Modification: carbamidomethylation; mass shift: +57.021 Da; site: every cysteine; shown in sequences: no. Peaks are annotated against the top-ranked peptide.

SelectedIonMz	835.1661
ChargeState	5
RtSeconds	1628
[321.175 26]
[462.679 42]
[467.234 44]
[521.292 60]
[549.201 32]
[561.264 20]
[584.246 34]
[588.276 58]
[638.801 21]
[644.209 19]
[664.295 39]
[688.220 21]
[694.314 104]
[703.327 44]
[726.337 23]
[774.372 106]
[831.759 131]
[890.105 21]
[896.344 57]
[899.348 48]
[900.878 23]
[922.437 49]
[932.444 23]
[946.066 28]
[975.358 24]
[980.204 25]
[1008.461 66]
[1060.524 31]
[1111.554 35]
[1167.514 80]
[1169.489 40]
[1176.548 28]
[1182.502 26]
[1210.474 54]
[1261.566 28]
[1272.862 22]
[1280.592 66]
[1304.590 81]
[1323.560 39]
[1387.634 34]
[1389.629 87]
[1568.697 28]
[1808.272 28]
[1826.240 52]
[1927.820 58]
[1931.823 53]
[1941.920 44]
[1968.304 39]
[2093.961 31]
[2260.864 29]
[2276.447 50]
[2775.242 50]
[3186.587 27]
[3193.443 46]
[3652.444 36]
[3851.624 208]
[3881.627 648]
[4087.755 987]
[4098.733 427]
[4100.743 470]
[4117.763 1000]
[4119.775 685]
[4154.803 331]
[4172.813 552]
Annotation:
321.175	y3 +SSK
521.292	y5 +SI
1167.514	y10
584.246	y10^2+
1280.592	y11 +I
1182.502	y29^3+
1968.304	y32^2+ +TEC
467.234	b4
462.679	b7^2+ +CCH
899.348	b15^2+
1826.240	b29^2+
3851.624	b31 +SI
1008.461	y16-NH3^2+
831.759	precursor-NH3^5+
Possible identities:
1. VHTECCHGDLLECADDRADLAK(hex)YICENQDSISSK, probability 30%

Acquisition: Organism(s): Homo sapiens. Proteolytic enzyme: trypsin. Acquired on maXis.